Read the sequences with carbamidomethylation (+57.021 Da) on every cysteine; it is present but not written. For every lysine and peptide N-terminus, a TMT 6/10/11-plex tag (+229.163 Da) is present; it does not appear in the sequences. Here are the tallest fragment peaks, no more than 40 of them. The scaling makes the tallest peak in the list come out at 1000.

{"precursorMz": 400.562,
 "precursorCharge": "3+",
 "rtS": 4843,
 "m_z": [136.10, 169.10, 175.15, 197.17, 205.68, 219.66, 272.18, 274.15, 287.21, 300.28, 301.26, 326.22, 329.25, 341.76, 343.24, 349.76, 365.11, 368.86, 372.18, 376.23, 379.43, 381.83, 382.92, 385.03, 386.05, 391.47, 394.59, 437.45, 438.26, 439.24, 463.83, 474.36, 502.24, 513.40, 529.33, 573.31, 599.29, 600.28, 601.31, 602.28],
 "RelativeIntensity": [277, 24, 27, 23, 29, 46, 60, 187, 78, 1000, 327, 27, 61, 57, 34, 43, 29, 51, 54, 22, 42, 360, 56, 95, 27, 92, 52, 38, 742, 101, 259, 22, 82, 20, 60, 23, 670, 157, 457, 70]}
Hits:
* AHYPVEVR: 99%
PTMs: only the fixed ones
Calculated monoisotopic mass: 1198.6661 Da
Explained intensity: 77%
Protein: L-gulonolactone oxidase (Gulo, P10867)
Protein positions: 335-342
Organism: Rattus norvegicus
Measured neutral mass: 1198.664 Da
Cleavage: one end was not made by the enzyme
Residues whose order the peaks leave open: A1-H2, V5-E6
What each peak is: 136.10 (immonium Y), 175.15 (y1), 219.66 (b2++), 274.15 (y2), 300.28 (y5++), 349.76 (b4++), 381.83 (y6++), 438.26 (b2), 439.24 (b2 M+1), 463.83 (b6++), 502.24 (y4), 513.40 (b7++), 573.31 (a3), 599.29 (y5), 600.28 (y5 M+1), 601.31 (b3), 602.28 (b3 M+1)

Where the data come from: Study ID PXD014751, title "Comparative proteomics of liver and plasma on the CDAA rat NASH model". Source organism: Rattus norvegicus. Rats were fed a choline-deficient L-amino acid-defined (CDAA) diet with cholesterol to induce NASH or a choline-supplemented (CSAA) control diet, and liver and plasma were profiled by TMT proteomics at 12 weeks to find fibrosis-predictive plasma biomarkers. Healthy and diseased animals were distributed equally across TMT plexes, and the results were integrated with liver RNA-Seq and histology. Conditions of this sample: strain: Han Wistar (RjHan:WI); time: 12 weeks on diet; diet: CDAA and CSAA animals mixed in one TMT plex. The protein sample was treated with trypsin for digestion. The spectra come from Orbitrap Fusion Lumos, and fragmentation was by CID. The fragment scans are low resolution (about ±0.5 m/z).